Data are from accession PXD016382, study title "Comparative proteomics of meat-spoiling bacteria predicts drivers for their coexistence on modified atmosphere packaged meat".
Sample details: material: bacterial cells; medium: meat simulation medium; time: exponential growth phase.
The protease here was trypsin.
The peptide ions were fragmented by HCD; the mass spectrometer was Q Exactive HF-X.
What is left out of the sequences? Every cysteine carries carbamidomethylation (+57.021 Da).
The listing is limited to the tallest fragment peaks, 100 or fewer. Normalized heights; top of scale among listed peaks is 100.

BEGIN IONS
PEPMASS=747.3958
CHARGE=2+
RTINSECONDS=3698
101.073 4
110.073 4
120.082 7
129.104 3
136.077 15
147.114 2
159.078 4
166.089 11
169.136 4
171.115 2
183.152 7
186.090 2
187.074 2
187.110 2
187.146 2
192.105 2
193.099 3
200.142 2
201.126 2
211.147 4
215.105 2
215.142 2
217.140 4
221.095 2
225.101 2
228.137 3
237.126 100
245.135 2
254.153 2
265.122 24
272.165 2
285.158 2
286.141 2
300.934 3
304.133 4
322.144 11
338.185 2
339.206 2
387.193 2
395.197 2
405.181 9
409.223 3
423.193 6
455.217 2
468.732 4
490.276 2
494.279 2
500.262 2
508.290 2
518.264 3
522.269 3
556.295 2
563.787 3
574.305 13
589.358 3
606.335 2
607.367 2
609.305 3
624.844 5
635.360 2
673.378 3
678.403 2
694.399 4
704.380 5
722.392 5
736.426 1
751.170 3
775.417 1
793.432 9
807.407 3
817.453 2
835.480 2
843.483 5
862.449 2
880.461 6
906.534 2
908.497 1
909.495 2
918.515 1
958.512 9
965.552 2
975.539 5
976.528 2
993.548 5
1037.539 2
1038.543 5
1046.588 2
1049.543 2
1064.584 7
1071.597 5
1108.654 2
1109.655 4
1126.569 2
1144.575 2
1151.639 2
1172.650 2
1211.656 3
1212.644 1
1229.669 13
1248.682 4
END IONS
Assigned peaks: y1 +F 166.089; y2 +A 237.126; y5 +HSI 574.305; y6 +V 673.378; y8 +GL 843.483; y9 +D 958.512; y10 +I 1071.597; y11 +T 1172.650; y12 +G 1229.669; b2 +TY 265.122; b3 +G 322.144; b4 +T 423.193; b11 1144.575; y5-H2O 556.295; y12-H2O 1211.656; y12-H2O²⁺ 606.335; b3-H2O 304.133; b4-H2O 405.181; b5-H2O 518.264; b11-H2O 1126.569; b11-H2O²⁺ 563.787; a4 395.197; GT internal 159.078; GL internal 171.115; TI-CO internal 187.146; YG-CO internal 193.099; SI internal 201.126; TI internal 215.142; YG internal 221.095; HS internal 225.101; GTI-H2O internal 254.153; GTI internal 272.165; IDG internal 286.141; HSI internal 338.185; GTID internal 387.193; HSIA internal 409.223; Imm-H 110.073; Imm-F 120.082; Imm-Y 136.077
Shortlist:
- TYGTIDGLVHSIAF (secure, 99%)
Chemical formula: C69H104N16O21
Calculated mass: 1492.7562 Da
Error: +14.0 ppm
Explained intensity: 62%
Bonds covered: 10 of 13
Taxon: Carnobacterium maltaromaticum
Peptide ends: one end was not made by the enzyme